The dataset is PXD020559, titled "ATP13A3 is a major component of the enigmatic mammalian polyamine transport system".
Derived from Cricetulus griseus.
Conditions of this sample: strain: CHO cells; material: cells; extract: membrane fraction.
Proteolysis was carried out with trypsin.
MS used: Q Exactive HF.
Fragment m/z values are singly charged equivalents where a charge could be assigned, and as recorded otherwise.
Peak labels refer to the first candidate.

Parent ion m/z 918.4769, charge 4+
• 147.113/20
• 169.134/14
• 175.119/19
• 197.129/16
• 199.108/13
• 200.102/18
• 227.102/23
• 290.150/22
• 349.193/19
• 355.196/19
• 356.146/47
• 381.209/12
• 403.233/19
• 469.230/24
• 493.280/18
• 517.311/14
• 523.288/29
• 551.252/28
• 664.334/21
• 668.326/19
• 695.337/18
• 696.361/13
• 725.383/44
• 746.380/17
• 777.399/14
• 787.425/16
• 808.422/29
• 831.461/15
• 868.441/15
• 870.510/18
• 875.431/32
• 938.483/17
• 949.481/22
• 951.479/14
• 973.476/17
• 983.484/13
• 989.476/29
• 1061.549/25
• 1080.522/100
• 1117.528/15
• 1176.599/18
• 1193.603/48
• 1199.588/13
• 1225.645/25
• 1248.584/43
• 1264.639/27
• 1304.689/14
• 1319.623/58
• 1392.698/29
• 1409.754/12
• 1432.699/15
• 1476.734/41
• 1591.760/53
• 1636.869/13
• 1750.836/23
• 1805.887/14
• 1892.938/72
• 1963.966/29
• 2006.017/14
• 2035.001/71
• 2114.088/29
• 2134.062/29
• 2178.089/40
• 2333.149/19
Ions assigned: 147.113 is y1; 349.193 is y3; 551.252 is y5; 664.334 is y6; 1061.549 is y10; 1176.599 is y11; 1304.689 is y12; 1476.734 is y14; 1591.760 is y15; 875.431 is y17(2+); 1963.966 is y19; 2035.001 is y20; 2134.062 is y21; 2333.149 is y23; 870.510 is b8; 1225.645 is b11; 1409.754 is b13; 1636.869 is b15; 973.476 is y19-18(2+); 1392.698 is y27-17(2+); 2178.089 is b21-17; 356.146 is internal PEE; 469.230 is internal PEEI; 668.326 is internal PEEIAQ
Rank 1: KQSKPVTTPEEIAQVATISAN(+0.98)GDKDIGNIISDAMK, 95%
Modifications: deamidation on N21
Molecular formula: C156H264N42O57S
Calculated monoisotopic mass: 3669.8771 Da
Mass error: +0.4 ppm
Bonds covered: 17 of 34
Neutral mass: 3669.878 Da
Residues the ladder does not order: K1-T8, P9-E11, T17-I18, S19-A20, G22-D23, I26-I29, S31-D32, A33-M34